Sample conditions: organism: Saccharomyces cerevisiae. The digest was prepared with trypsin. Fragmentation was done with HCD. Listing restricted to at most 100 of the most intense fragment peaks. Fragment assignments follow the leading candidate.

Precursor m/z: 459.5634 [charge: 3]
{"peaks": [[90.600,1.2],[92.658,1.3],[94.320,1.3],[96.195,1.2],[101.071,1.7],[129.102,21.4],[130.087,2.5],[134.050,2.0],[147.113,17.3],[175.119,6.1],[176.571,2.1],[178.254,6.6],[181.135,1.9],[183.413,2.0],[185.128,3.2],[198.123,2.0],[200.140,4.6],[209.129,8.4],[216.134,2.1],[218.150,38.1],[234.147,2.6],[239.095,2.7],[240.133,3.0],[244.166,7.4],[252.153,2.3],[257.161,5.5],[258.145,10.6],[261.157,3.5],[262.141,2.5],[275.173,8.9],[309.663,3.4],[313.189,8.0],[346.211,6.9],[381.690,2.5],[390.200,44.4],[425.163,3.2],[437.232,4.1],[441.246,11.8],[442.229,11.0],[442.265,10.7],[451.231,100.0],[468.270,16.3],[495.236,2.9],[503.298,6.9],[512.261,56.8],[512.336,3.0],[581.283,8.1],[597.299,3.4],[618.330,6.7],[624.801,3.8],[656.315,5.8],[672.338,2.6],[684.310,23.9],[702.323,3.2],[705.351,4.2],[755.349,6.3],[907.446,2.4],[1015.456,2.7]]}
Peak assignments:
* 129.102 = y1-H2O
* 130.087 = y1-NH3
* 147.113 = y1
* 198.123 = b2-H2O
* 216.134 = b2
* 252.153 = y5 2+
* 309.663 = y6 2+
* 313.189 = b3
* 381.690 = y8 2+
* 503.298 = y5
* 581.283 = y13 2+
* 597.299 = b7-H2O
* 618.330 = y6
* 624.801 = y14 2+
* 672.338 = b8
* 705.351 = y7
Proposed peptide: KSPSAGSGSN[Deamidated]GGNKK (high, 90%)
Modified residues: deamidation on N10
Error: -0.6 ppm
Explained intensity: 18%
Bond coverage: 8 of 14
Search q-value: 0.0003
Order not fixed by the main ion series: S4-S7, G11-K14